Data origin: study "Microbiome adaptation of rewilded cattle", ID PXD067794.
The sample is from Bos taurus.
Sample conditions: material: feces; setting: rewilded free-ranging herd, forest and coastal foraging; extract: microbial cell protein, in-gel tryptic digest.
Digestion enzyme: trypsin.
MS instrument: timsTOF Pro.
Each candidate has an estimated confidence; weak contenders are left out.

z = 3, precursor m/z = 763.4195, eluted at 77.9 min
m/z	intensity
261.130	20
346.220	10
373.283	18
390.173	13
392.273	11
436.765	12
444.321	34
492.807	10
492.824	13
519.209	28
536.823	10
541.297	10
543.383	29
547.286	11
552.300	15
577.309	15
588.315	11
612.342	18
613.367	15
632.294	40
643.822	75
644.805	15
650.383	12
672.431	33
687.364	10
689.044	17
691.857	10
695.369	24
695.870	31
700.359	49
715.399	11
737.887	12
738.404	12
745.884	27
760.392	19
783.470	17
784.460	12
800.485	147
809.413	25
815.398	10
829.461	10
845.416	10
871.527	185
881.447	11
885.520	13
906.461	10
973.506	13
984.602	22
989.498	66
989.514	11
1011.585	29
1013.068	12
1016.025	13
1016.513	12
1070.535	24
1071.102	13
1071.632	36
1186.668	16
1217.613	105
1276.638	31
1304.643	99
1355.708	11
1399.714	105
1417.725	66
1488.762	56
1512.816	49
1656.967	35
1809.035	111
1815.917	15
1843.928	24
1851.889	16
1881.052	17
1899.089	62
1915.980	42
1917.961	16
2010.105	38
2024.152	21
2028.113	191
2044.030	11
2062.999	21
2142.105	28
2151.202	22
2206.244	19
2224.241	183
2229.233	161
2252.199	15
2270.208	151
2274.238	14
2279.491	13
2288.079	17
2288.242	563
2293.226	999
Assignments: 2288.242 is prec, 2028.113 is y18, 871.527 is y8, 800.485 is y7, 1217.613 is b10, 1399.714 is b12-H2O, 1304.643 is b11, 643.822 is b11-H2O²⁺, 989.498 is b8, 1417.725 is b12, 1899.089 is y17, 1488.762 is b13, 700.359 is b12-H2O²⁺, 1915.980 is b17, 632.294 is b5, 2010.105 is y18-H2O, 1071.632 is y10, 1656.967 is y15, 444.321 is y4, 672.431 is y6, 1276.638 is a11, 543.383 is y5, 519.209 is b4, 2142.105 is b19, 984.602 is y9, 261.130 is b2, 760.392 is b6, 373.283 is y3, 1881.052 is y17-H2O, 783.470 is y7-NH3, 1186.668 is y11, 390.173 is b3, 885.520 is y16²⁺, 1071.102 is y19²⁺, 650.383 is y12²⁺, 492.807 is y9²⁺
Top candidate: M(ox)LEELKTQLDSLAQEVALLK
Confidence: confident
Formula: C100H174N24O34S | Calculated monoisotopic mass: 2287.2345 Da | Precursor error: +0.9 ppm | Matched intensity: 49% | Cleavages seen: 17 of 19 | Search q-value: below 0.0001 | Protein's organism: Bos taurus | Measured neutral mass: 2287.237 Da | Order not shown by the fragments: T7-Q8